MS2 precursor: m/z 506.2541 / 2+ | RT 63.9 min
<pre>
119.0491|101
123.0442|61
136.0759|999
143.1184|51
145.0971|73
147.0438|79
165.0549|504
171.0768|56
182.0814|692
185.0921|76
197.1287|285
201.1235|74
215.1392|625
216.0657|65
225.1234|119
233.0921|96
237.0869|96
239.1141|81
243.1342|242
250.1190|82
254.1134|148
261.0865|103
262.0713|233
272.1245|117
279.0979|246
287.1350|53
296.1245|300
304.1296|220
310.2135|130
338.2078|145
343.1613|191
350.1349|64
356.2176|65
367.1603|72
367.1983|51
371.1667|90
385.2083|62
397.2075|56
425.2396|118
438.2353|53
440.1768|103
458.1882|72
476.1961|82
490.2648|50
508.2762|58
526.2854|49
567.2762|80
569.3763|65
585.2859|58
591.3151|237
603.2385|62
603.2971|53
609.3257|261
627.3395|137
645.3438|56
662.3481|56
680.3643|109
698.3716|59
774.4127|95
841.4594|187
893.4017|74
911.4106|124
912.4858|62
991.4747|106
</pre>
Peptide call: ELISTTANY - 99%
PTMs: none
Monoisotopic mass: 1010.4920 Da
Explained intensity: 44%
Protein match: Protein Red (IK, Q13123)
Protein positions: 118-126
Residues the ladder does not order: E1-L2, S4-T6
Peaks accounted for:
182.0814,y1
296.1245,y2
367.1603,y3
243.1342,b2
356.2176,b3
645.3438,b6
279.0979,y2-NH3
350.1349,y3-NH3
225.1234,b2-H2O
338.2078,b3-H2O
425.2396,b4-H2O
526.2854,b5-H2O
627.3395,b6-H2O
698.3716,b7-H2O
215.1392,a2
201.1235,int(IS)
287.1350,int(TAN)
136.0759,Imm-Y

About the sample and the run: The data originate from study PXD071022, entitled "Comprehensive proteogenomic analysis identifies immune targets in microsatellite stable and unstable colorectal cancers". Species of origin: Homo sapiens. Conditions of this sample: material: primary tumor tissue (colon); clinical group: colorectal adenocarcinoma; extract: HLA class I peptides (W6/32 immunoprecipitation). Prep note: protease digestion skipped. The peptides were measured on Orbitrap Ascend.